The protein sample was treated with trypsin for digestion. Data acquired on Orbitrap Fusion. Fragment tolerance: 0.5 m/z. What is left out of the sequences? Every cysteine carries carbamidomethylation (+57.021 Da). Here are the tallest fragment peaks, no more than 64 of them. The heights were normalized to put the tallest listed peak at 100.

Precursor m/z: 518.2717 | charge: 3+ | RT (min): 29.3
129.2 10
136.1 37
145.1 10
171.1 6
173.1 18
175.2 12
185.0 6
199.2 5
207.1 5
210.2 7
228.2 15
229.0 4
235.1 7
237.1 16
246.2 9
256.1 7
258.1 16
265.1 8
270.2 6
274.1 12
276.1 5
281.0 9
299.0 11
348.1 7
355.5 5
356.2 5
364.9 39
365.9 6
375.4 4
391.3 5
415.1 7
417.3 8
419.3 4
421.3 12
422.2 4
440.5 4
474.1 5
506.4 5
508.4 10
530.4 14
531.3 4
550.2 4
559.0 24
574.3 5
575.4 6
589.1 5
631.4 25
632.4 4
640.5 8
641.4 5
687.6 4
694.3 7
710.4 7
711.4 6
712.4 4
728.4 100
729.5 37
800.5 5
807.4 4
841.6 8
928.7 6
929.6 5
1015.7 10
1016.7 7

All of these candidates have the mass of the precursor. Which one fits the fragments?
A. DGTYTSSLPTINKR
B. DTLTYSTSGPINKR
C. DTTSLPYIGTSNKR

Answer A: DGTYTSSLPTINKR.

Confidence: almost certain
Fragment annotation:
m/z 728.4: y6
m/z 364.9: y6^2
m/z 729.5: y6 13C
m/z 136.1: imm. Y
m/z 631.4: y5
m/z 559.0: y10^2
m/z 173.1: b2
m/z 530.4: y4
m/z 421.3: y7^2
m/z 274.1: b3
m/z 175.2: y1
m/z 508.4: y9^2
m/z 1015.7: y9
m/z 145.1: a2
m/z 246.2: a3
m/z 417.3: y3
m/z 640.5: y11^2
m/z 841.6: y7
m/z 694.3: b7-H2O
m/z 1016.7: y9 13C
m/z 928.7: y8
m/z 419.3: b4-H2O
m/z 531.3: y4 13C
m/z 807.4: b8-H2O
m/z 632.4: y5 13C